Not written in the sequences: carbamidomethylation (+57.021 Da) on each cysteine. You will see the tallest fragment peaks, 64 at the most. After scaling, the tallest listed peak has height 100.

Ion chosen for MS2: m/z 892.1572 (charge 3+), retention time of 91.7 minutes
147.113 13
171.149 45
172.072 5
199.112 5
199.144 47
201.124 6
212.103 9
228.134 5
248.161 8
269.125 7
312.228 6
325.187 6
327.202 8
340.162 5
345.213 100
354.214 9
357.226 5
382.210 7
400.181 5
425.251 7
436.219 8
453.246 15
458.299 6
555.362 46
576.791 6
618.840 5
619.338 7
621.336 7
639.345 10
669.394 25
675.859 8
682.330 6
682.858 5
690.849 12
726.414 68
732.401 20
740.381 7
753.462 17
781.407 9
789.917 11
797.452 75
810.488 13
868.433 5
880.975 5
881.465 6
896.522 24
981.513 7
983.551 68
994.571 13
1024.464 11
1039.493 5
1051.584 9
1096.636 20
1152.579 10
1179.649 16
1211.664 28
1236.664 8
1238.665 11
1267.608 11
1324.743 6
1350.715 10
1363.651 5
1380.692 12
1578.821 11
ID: VVISRPTGPSGQGNLDISVAGPNIPTK - 99%
Modified residues: none; Calculated mass: 2673.4450 Da; Mass error: +1.8 ppm; Explained intensity: 84%; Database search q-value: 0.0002; Measured neutral mass: 2673.450 Da; Order not fixed by the main ion series: S4-R5, P6-T7, P9-S10, P22-N23
Ion assignments:
m/z 147.113: y1 +K
m/z 248.161: y2 +T
m/z 345.213: y3 +P
m/z 458.299: y4 +I
m/z 669.394: y6 +PN
m/z 726.414: y7 +G
m/z 797.452: y8 +A
m/z 896.522: y9 +V
m/z 983.551: y10 +S
m/z 1096.636: y11 +I
m/z 1211.664: y12 +D
m/z 1324.743: y13 +L
m/z 1238.665: y25(2+)
m/z 199.144: b2 +VV
m/z 312.228: b3 +I
m/z 555.362: b5 +SR
m/z 753.462: b7 +PT
m/z 810.488: b8 +G
m/z 994.571: b10 +PS
m/z 1051.584: b11 +G
m/z 1179.649: b12 +Q
m/z 1236.664: b13 +G
m/z 618.840: b13(2+)
m/z 1350.715: b14 +N
m/z 675.859: b14(2+)
m/z 732.401: b15(2+) +L
m/z 1578.821: b16 +D
m/z 789.917: b16(2+)
m/z 327.202: y3-18
m/z 781.407: b16-17(2+)
m/z 880.975: b18-18(2+)
m/z 881.465: b18-17(2+)
m/z 171.149: a2
m/z 172.072: internal GN
m/z 201.124: internal IS
m/z 212.103: internal PN
m/z 228.134: internal NL
m/z 269.125: internal GPN
m/z 325.187: internal PNI
m/z 340.162: internal AGPN
m/z 357.226: internal ISR
m/z 382.210: internal GPNI
m/z 400.181: internal GNLD
m/z 619.338: b13(2+) isotope

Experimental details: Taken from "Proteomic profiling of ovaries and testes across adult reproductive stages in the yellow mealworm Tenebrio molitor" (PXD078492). Species sampled: Tenebrio molitor. Sample conditions: material: ovary; time: 1 days post-eclosion. Digestion: trypsin. The spectra come from Q Exactive HF, and fragmentation was by HCD.